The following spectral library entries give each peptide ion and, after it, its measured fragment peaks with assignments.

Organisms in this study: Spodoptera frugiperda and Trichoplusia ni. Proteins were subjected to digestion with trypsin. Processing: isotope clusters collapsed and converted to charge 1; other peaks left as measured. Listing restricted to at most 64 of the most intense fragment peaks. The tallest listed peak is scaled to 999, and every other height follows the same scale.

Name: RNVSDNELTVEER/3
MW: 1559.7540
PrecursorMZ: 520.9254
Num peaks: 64
110.072 107
120.081 79
129.102 820
130.086 734
136.076 104
147.113 757
157.097 137
158.093 88 y1-NH3
169.061 74
173.129 123
175.119 430 y1
186.087 163
197.129 94
203.121 126
215.139 156
240.134 143
254.159 134
255.109 189
258.145 578
272.134 111
276.155 254
285.155 296
304.161 298 y2
370.221 85 b3
433.206 240 y3
478.240 159
532.274 158 y4
533.266 89
542.238 194
549.249 210
572.278 284 b5
579.289 356
606.268 81
632.284 86
633.321 528 y5
643.290 415
649.288 117
650.296 545
671.420 165
686.320 255 b6
692.372 321
719.356 119
735.386 160
736.389 252
737.368 115
740.368 462
746.376 142
756.373 243
763.381 191
764.383 353
786.448 72
787.362 210
798.336 90 b7-NH3
815.364 388 b7
864.431 98
865.430 279
877.451 158
892.423 136
893.425 441
924.506 240
941.449 91
1020.512 79
1022.552 104
1039.522 999
ID confidence: almost certain

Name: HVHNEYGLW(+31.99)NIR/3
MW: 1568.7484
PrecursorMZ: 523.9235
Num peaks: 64
110.072 598 H immonium
120.081 160
129.102 175
136.076 999 Y immonium
143.118 204 int(GL-CO)
146.060 70
147.113 98
158.092 101 y1-NH3
169.097 80
171.113 75 int(GL)
173.129 85
173.603 128
174.055 186
175.119 667 y1
185.071 145
185.165 169
187.108 112
187.600 102 b3++
191.118 79
199.180 117
209.140 123 a2
213.160 83
215.103 151
216.100 73 int(NE-CO)
226.082 81 int(NE-H2O)
237.135 208 b2
244.093 72 int(NE)
244.622 627 b4++
252.109 147 int(HN)
261.036 93
274.187 120
288.203 129 y2
356.183 653 b3-H2O
359.239 118
367.671 76
374.194 214 b3
379.172 198
381.152 146 int(HNE)
402.246 186 y3
416.211 72
488.235 154 b4
530.306 118
571.301 200
572.255 87
589.284 470 a5
589.307 126
600.254 133 b5-NH3
603.288 326 y4-NH3
617.278 866 b5
620.315 377 y4
702.397 88
717.309 150
733.400 160 y5
735.317 137
752.347 86
790.420 856 y6
805.431 80
819.363 79
831.439 117
833.400 137
837.364 96 b7
946.466 168
953.482 266 y7
1175.613 78
ID confidence: highly likely

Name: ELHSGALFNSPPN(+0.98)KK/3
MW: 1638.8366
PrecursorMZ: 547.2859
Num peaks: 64
110.072 306 H immonium
120.081 999 F immonium
129.103 293 y1-H2O
130.087 85 y1-NH3
136.076 301
147.113 126 y1
157.098 71 int(SP-CO)
158.092 56
159.113 178
174.067 88
175.119 570
185.092 70 int(SP)
187.108 49 y3-NH3++
187.144 58
199.181 263
215.139 94 a2
217.134 138
226.119 61
227.176 107
235.144 121
245.129 127
262.118 72 int(FN)
268.142 50
269.124 53
275.208 186 y2
286.151 170
303.178 63
310.140 127 int(PPN(+0.98))
341.182 98 int(PN(+0.98)K)
353.155 49 int(HSGA)
362.182 61 b3-H2O
373.187 124
380.195 107 b3
433.219 58
438.237 130 int(PPN(+0.98)K)
456.246 76
487.288 171 y4
506.236 82 b5-H2O
529.290 61
530.273 344
539.308 71
566.330 48
577.274 191 b6-H2O
584.341 453 y5
595.283 286 b6
671.373 138 y6
680.376 54 a7
690.358 109 b7-H2O
708.367 214 b7
768.381 180
785.417 79 y7
830.337 56
848.363 176
855.437 68 b8
867.442 206
931.477 69
945.415 77
985.426 74
1127.582 167
1210.619 73
1274.618 48
1311.665 277
1376.667 96
1474.719 126
ID confidence: highly likely

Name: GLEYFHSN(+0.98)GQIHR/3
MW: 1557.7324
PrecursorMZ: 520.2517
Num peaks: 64
110.072 630 H immonium
120.081 645 F immonium
129.103 226
130.087 113
131.082 49
133.061 55
136.076 190 Y immonium
141.102 60
143.118 999 a2
147.113 184
157.134 118
169.097 109
169.134 59
171.113 200 b2
175.119 300 y1
185.129 59
191.118 113
199.108 55
212.102 57
217.082 55
217.137 50
219.113 49
227.103 60
234.145 106
244.091 53
246.091 69
246.181 96
256.136 140
265.116 158 int(EY-CO)
283.143 54
285.134 133 int(FH)
293.113 58 int(EY)
305.182 64
312.179 93 y2
338.183 158
402.236 368
425.215 84
425.262 50 y3
435.198 63
443.230 134
451.196 97
516.279 137
525.315 58
531.235 72
550.260 60
610.344 187 y5
621.302 85
640.342 230
647.319 287
662.331 53
678.292 64
709.364 242
725.370 118 y6
727.373 182
752.400 52
759.384 178
760.399 140
770.416 194
780.399 63
798.410 290
812.401 394 y7
911.496 52
931.450 162 y8-H2O
949.461 407 y8
ID confidence: almost certain